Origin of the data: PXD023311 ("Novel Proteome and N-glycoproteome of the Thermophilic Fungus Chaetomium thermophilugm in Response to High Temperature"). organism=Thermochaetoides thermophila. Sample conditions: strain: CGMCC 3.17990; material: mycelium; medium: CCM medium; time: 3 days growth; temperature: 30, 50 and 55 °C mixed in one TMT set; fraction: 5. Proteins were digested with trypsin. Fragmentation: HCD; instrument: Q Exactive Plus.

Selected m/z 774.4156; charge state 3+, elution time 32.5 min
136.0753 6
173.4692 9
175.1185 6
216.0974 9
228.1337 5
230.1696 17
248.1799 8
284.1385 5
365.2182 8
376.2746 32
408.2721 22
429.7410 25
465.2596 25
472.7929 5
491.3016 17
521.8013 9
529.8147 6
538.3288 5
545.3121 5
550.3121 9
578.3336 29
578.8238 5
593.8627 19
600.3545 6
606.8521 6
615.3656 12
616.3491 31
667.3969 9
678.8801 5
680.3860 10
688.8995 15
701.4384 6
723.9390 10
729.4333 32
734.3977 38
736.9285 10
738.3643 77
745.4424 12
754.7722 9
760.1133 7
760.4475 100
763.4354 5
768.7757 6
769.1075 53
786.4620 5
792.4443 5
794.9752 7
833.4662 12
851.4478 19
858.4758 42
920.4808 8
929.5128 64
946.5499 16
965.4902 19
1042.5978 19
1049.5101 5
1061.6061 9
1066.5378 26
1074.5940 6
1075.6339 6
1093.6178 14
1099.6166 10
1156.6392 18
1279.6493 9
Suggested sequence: (+229.16)-DLSALEALGGVTNIC(+57.02)SDK(+229.16)
Estimated confidence: 99%
Other candidates: none
Monoisotopic mass: 2320.2350 Da
Matched intensity: 46%
Bonds covered: 15 of 17
Protein's organism: Chaetomium thermophilum
Observed mass: 2320.225 Da
Stretches of unproven order: D1-S3
Fragment annotation: y1 376.2746 | y2 491.3016 | y3 578.3336 | y4 738.3643 | y5 851.4478 | y6 965.4902 | y7 1066.5378 | y10 1279.6493 | b3 545.3121 | b4 616.3491 | b5 729.4333 | b6 858.4758 | b7 929.5128 | b8 1042.5978 | b9 1099.6166 | b10 1156.6392 | y7-17 1049.5101 | a5 701.4384 | TN internal 216.0974 | NI internal 228.1337 | tag ion 230.1696